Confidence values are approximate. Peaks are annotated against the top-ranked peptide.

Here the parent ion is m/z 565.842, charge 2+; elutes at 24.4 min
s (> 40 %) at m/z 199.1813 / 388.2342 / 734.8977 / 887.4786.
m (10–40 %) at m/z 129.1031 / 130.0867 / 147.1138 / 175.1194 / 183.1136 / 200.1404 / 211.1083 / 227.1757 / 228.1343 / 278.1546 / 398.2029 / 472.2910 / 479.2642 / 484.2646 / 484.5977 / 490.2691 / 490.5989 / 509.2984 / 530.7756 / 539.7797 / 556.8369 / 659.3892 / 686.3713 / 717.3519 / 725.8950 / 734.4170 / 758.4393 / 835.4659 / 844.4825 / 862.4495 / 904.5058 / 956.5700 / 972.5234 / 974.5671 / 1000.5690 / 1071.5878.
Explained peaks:
175.12 → y1 +R
472.29 → y4 +PLS
388.23 → y6²⁺ +FR
904.51 → y7 +E
509.30 → y8²⁺ +I
227.18 → b2 +II
659.39 → b5 +EFR
956.57 → b8 +PLS
228.13 → y4-NH3²⁺
758.44 → y6-NH3
887.48 → y7-NH3
1000.57 → y8-NH3
199.18 → a2
556.84 → prec-H2O²⁺
Leading candidate: IIEFRPLSR 0.99
Chemical formula: C52H87N15O13 | Backbone bonds with an ion: 5 of 8 | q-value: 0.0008 | Precursor neutral mass: 1129.669 Da
Another precursor seems to contribute: INPGDKVHTLETIMK, charge 3, m/z 565.98; its peaks: y1 147.11, y2 278.15, y6 734.42, y7 835.47, y8 972.52, y9 1071.59

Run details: The study's record names Nitratidesulfovibrio vulgaris str. Hildenborough and Methanococcus maripaludis S2. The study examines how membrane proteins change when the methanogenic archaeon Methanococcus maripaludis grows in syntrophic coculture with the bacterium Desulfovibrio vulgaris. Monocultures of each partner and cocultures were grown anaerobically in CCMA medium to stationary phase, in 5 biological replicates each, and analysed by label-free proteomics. The protease used was trypsin. Instrument = Orbitrap Exploris 480; fragmentation = HCD.